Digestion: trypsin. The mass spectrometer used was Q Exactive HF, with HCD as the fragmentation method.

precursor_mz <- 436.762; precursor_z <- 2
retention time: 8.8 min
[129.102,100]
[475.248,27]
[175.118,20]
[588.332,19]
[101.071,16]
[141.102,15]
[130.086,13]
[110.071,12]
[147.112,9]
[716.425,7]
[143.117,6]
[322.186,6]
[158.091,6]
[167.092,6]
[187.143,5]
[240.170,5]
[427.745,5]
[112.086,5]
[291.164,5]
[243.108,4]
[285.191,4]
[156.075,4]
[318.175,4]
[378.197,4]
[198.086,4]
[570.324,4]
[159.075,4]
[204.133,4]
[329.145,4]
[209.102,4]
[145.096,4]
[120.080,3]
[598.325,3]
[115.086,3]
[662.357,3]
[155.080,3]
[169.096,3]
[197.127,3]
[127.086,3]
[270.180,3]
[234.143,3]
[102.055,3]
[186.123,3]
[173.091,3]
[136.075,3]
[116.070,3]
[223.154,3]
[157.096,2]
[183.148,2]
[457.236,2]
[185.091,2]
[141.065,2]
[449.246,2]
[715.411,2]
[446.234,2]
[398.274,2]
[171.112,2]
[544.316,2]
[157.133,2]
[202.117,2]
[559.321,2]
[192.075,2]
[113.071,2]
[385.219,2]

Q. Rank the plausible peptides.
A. (cam)-VKLPSGSK (prob. 0.90)

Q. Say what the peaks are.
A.
129.102 a1
130.086 y1-NH3
147.112 y1
157.096 b1
185.091 internal PS
234.143 y2
285.191 b2
291.164 y3
329.145 internal PSGS
378.197 y4
398.274 b3
457.236 y5-H2O
475.248 y5
570.324 y6-H2O
588.332 y6
716.425 y7

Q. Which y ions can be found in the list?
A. y1, y2, y3, y4, y5, y6 and y7.

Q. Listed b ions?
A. b1, b2 and b3.

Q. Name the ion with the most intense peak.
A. What appears at m/z 129.102 is a1, namely the first residue (V), charge 1+, minus CO.